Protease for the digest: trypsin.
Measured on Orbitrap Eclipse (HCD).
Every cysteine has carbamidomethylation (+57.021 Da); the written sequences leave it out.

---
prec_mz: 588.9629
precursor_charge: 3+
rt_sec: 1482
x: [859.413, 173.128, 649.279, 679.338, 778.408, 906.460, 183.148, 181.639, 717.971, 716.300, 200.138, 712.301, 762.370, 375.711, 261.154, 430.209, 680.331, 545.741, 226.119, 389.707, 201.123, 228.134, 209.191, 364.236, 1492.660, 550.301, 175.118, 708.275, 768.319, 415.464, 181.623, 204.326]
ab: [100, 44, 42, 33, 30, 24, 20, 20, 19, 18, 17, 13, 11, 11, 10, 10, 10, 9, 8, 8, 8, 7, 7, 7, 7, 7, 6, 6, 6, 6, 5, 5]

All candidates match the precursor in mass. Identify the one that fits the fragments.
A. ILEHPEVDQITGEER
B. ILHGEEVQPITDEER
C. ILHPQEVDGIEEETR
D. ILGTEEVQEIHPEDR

B, peptide ILHGEEVQPITDEER. b and y ions matched in the spectrum: 1 for A, 11 for B, 2 for C and 1 for D.

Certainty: 99%
Matched peaks: 175.118 y1, 649.279 y5, 762.370 y6, 859.413 y7, 430.209 y7++, 364.236 b3, 550.301 b5, 679.338 b6, 778.408 b7, 389.707 b7++, 906.460 b8, 200.138 int(VQ-CO), 226.119 int(QP), 228.134 int(VQ)